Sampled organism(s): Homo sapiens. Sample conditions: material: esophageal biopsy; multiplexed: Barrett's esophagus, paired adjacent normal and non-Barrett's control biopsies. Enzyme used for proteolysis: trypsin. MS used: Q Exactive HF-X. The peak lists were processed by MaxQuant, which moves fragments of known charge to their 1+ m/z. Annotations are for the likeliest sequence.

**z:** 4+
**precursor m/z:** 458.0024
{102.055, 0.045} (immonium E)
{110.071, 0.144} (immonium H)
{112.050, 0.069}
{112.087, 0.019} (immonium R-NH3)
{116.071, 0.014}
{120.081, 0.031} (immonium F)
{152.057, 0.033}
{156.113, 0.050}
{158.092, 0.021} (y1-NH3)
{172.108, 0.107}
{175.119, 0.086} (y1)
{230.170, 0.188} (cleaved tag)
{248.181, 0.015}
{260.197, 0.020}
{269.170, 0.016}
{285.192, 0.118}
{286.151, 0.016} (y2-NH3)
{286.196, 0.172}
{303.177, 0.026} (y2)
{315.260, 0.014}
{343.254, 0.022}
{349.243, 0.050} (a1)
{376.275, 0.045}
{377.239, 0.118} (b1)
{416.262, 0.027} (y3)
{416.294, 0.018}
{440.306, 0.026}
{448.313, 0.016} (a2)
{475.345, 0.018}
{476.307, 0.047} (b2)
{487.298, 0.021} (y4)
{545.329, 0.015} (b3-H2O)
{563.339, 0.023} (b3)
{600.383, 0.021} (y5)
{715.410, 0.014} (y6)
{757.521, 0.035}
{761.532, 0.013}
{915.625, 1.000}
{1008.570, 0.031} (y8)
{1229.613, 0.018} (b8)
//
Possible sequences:
  (+229.16)-FVSEEHRDLALQR 99%
Modifications: a TMT 6/10/11-plex tag on the N-terminus
Molecular formula: C77[13C]4H130N23[15N]O24
Theoretical neutral mass: 1827.9794 Da
Precursor error: +0.6 ppm
Backbone bonds with an ion: 10 of 12
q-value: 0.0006
Source protein: Epithelial splicing regulatory protein 1 (ESRP1, Q6NXG1)
Position in protein: 273-285
Species: Homo sapiens
Order taken from the database: H6-R7